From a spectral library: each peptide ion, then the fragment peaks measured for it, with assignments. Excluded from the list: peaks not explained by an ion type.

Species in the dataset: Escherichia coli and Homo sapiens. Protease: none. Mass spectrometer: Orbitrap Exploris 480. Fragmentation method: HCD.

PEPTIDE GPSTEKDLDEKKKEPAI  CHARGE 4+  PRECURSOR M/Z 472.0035
1) 127.087 [100] [a2+]
2) 132.102 [41] [y1+]
3) 155.082 [39] [b2+]
4) 300.193 [17] [y3+]
5) 457.749 [23] [y16++++]
6) 458.001 [25] [y16++++ M+1]
7) 458.248 [38] [y16++++ M+2]
8) 462.785 [26] [y8-H2O++]
9) 557.325 [21] [y5+]
10) 577.645 [65] [y15+++]
11) 585.841 [17] [y10++]
12) 771.927 [18] [y13++]
Probability: 99%

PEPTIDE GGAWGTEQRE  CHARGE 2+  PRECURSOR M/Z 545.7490
1) 159.092 [67] [W immonium]
2) 186.088 [7] [b3+]
3) 230.129 [4] [int. AW-CO]
4) 258.123 [4] [int. AW]
5) 304.161 [3] [y2+]
6) 344.172 [9] [a4+]
7) 372.167 [5] [b4+]
8) 401.193 [2] [a5+]
9) 429.186 [3] [b5+]
10) 432.221 [13] [y3+]
11) 444.204 [4] [y7-H2O++]
12) 444.696 [8] [y7-NH3++]
13) 453.209 [4] [y7++]
14) 561.262 [10] [y4+]
15) 662.310 [19] [y5+]
16) 701.322 [14] [y6-H2O+]
17) 719.332 [100] [y6+]
18) 887.398 [3] [y7-H2O+]
19) 888.385 [6] [y7-NH3+]
20) 905.412 [19] [y7+]
21) 959.422 [3] [y8-NH3+]
Probability: 99%

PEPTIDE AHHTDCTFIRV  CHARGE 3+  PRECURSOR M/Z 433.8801
1) 110.071 [27] [H immonium]
2) 120.081 [65] [F immonium]
3) 181.109 [5] [a2+]
4) 209.103 [21] [b2+]
5) 217.082 [5] [int. TD]
6) 239.115 [8] [int. HT]
7) 257.160 [8] [y2-NH3+]
8) 267.673 [6] [y4++]
9) 270.193 [4] [int. IR]
10) 272.617 [10] [b5-H2O++]
11) 274.187 [18] [y2+]
12) 275.126 [10] [int. HH]
13) 281.622 [46] [b5++]
14) 328.152 [15] [b3-H2O+]
15) 333.127 [16] [b6++]
16) 346.162 [23] [b3+]
17) 354.139 [10] [int. HTD]
18) 374.643 [4] [b7-H2O++]
19) 383.651 [4] [b7++]
20) 387.272 [75] [y3+]
21) 417.260 [4] [int. FIR]
22) 447.213 [5] [b4+]
23) 457.150 [5] [int. HTDC]
24) 491.198 [5] [int. HHTD]
25) 534.340 [100] [y4+]
26) 562.236 [15] [b5+]
27) 635.388 [36] [y5+]
28) 637.251 [5] [a6+]
29) 647.237 [5] [b6-H2O+]
30) 665.245 [15] [b6+]
31) 738.401 [27] [y6+]
32) 748.283 [11] [b7-H2O+]
33) 766.293 [6] [b7+]
34) 853.422 [9] [y7+]
35) 954.469 [7] [y8+]
Probability: 99%